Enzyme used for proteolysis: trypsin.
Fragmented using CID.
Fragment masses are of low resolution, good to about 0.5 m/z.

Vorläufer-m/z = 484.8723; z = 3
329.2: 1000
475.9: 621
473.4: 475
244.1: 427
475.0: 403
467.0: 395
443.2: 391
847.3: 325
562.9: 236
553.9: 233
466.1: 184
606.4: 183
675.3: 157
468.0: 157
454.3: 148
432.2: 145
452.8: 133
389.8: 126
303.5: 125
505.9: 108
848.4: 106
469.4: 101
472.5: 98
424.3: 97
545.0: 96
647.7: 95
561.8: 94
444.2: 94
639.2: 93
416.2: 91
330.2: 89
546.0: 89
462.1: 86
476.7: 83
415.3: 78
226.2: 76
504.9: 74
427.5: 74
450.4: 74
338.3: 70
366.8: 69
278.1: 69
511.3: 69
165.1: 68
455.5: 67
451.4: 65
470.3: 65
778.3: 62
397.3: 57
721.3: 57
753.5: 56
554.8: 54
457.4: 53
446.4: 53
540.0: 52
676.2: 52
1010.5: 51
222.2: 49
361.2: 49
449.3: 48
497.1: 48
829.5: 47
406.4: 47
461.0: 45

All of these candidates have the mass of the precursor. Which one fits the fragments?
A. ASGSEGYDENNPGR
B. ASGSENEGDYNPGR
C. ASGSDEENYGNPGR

B: ASGSENEGDYNPGR.

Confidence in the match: 99%
Fragment matches: 165.1 -> y3^2, 222.2 -> y4^2, 329.2 -> y3, 338.3 -> b7^2, 361.2 -> y6^2, 366.8 -> b8^2, 389.8 -> y7^2, 424.3 -> b9^2, 432.2 -> b5, 443.2 -> y4, 444.2 -> y4 M+1, 454.3 -> y8^2, 505.9 -> b10^2, 511.3 -> y9^2, 553.9 -> b11-H2O^2, 562.9 -> b11^2, 606.4 -> y5, 647.7 -> y12^2, 675.3 -> b7, 676.2 -> b7 M+1, 721.3 -> y6, 778.3 -> y7, 847.3 -> b9, 848.4 -> b9 M+1, 1010.5 -> b10